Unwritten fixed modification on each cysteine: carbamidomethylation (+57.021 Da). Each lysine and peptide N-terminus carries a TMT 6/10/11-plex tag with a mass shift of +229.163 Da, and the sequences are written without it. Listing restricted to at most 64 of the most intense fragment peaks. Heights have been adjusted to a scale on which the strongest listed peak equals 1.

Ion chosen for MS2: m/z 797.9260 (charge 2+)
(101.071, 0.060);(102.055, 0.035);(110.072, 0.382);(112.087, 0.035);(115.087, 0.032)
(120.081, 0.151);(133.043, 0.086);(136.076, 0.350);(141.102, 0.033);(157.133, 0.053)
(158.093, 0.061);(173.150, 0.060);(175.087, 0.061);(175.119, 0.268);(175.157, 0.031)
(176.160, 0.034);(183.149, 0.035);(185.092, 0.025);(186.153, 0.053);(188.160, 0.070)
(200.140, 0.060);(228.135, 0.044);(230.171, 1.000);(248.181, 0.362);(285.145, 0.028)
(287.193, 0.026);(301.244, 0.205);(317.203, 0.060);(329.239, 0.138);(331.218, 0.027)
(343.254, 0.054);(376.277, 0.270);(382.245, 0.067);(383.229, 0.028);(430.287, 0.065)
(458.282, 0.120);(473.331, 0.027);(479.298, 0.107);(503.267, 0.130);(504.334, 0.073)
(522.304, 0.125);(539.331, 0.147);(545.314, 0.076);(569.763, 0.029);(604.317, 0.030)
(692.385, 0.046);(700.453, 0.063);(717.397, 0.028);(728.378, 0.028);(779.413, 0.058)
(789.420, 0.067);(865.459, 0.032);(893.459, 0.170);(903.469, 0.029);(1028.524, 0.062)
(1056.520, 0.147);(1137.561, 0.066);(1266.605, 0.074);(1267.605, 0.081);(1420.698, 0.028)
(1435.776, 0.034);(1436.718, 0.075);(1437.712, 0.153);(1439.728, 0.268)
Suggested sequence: VESFSNYPPLGR
Conf.: 0.99
Modifications: only the fixed ones; Theoretical neutral mass: 1593.8354 Da; Precursor mass error: +1.3 ppm; Share of listed intensity explained: 54%; Bond coverage: 8 of 11; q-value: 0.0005
What each peak is:
(101.071, 0.060) = ?;(102.055, 0.035) = imm(E);(110.072, 0.382) = ?;(112.087, 0.035) = imm(R-NH3);(115.087, 0.032) = ?
(120.081, 0.151) = imm(F);(133.043, 0.086) = ?;(136.076, 0.350) = imm(Y);(141.102, 0.033) = ?;(157.133, 0.053) = ?
(158.093, 0.061) = y1-NH3;(173.150, 0.060) = ?;(175.087, 0.061) = ?;(175.119, 0.268) = y1;(175.157, 0.031) = ?
(176.160, 0.034) = ?;(183.149, 0.035) = ?;(185.092, 0.025) = ?;(186.153, 0.053) = ?;(188.160, 0.070) = ?
(200.140, 0.060) = ?;(228.135, 0.044) = ?;(230.171, 1.000) = cleaved tag;(248.181, 0.362) = ?;(285.145, 0.028) = ?
(287.193, 0.026) = ?;(301.244, 0.205) = a1;(317.203, 0.060) = ?;(329.239, 0.138) = b1;(331.218, 0.027) = ?
(343.254, 0.054) = ?;(376.277, 0.270) = ?;(382.245, 0.067) = ?;(383.229, 0.028) = ?;(430.287, 0.065) = a2
(458.282, 0.120) = b2;(473.331, 0.027) = ?;(479.298, 0.107) = ?;(503.267, 0.130) = ?;(504.334, 0.073) = ?
(522.304, 0.125) = y5-NH3;(539.331, 0.147) = y5;(545.314, 0.076) = b3;(569.763, 0.029) = ?;(604.317, 0.030) = ?
(692.385, 0.046) = b4;(700.453, 0.063) = ?;(717.397, 0.028) = ?;(728.378, 0.028) = ?;(779.413, 0.058) = b5
(789.420, 0.067) = parent-NH3 2+;(865.459, 0.032) = a6;(893.459, 0.170) = b6;(903.469, 0.029) = y8;(1028.524, 0.062) = a7
(1056.520, 0.147) = b7;(1137.561, 0.066) = y10;(1266.605, 0.074) = y11;(1267.605, 0.081) = y11 M+1;(1420.698, 0.028) = ?
(1435.776, 0.034) = ?;(1436.718, 0.075) = ?;(1437.712, 0.153) = ?;(1439.728, 0.268) = ?

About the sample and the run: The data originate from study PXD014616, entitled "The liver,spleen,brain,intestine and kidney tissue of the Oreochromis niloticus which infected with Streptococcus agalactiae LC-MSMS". The sample originates from Oreochromis niloticus niloticus. Sample details: fraction: 5. Digestion: trypsin. Which instrument and fragmentation? Q Exactive and HCD.